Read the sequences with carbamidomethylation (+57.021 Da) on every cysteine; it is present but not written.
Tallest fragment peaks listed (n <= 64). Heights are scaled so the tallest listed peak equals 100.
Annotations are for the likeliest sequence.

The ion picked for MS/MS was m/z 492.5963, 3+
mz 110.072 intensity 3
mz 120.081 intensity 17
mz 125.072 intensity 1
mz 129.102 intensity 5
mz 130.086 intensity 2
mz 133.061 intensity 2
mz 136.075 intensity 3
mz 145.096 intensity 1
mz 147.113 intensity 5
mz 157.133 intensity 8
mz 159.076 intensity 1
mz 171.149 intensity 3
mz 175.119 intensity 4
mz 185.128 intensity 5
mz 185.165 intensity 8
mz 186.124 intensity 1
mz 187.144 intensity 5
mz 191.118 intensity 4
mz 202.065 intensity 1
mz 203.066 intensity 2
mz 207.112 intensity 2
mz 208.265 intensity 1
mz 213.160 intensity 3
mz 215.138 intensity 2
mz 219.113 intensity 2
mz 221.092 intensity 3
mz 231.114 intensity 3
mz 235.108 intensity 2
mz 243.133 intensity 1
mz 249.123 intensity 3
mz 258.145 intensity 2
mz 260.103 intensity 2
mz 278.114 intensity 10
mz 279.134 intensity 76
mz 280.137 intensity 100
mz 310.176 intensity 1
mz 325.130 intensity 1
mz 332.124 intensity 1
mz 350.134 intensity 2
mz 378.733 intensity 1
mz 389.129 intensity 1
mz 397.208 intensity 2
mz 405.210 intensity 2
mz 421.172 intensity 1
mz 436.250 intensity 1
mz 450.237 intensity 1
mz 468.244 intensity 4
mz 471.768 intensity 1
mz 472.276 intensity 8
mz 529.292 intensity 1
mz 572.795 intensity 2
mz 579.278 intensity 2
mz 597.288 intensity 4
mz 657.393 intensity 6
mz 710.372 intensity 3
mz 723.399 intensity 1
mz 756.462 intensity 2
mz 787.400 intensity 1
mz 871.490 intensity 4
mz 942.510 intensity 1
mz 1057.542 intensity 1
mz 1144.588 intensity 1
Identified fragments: immonium F at 120.08; y4 at 472.28; a2 at 157.13; y6 at 657.39; y1 at 147.11; y1-H2O at 129.10; b2 at 185.13; y8 at 871.49; y1-NH3 at 130.09; y7 at 756.46; y2-H2O at 258.15; y11(2+) at 572.80; y11 at 1144.59; y7(2+) at 378.73; y8(2+) at 436.25; y10 at 1057.54; y9 at 942.51; y9(2+) at 471.77
Likeliest peptide: IAFSDAN[Deamidated]VGKPVEK [0.99]
Mods: deamidation on N7
Chemical formula: C66H106N16O22
Calculated monoisotopic mass: 1474.7668 Da
Precursor mass error: +0.2 ppm
Intensity explained: 21%
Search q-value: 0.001
Measured neutral mass: 1474.767 Da
Residues the ladder does not order: I1-A2, G9-K10, P11-E13

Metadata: The proteins had been digested by trypsin. Instrument = Q Exactive; fragmentation = HCD.